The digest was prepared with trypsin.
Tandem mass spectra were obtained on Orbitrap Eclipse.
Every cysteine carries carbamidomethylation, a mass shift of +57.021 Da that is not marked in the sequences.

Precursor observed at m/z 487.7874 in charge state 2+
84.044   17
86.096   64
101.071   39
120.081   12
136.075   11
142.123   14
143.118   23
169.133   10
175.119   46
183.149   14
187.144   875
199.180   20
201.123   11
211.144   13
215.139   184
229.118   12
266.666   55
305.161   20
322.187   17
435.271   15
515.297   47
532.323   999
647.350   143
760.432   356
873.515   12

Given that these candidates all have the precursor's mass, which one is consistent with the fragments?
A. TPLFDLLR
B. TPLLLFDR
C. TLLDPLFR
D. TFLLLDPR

C: TLLDPLFR. How many b and y ions match? 2 for A, 2 for B, 9 for C and 2 for D.

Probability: 99%
Identified fragments: 86.096 -> Imm-L/I, 120.081 -> Imm-F, 175.119 -> y1, 183.149 -> internal PL-CO, 187.144 -> a2, 201.123 -> internal LD-CO, 211.144 -> internal PL, 215.139 -> b2, 229.118 -> internal LD, 266.666 -> y4(2+), 305.161 -> y2-NH3, 322.187 -> y2, 435.271 -> y3, 515.297 -> y4-NH3, 532.323 -> y4, 647.350 -> y5, 760.432 -> y6, 873.515 -> y7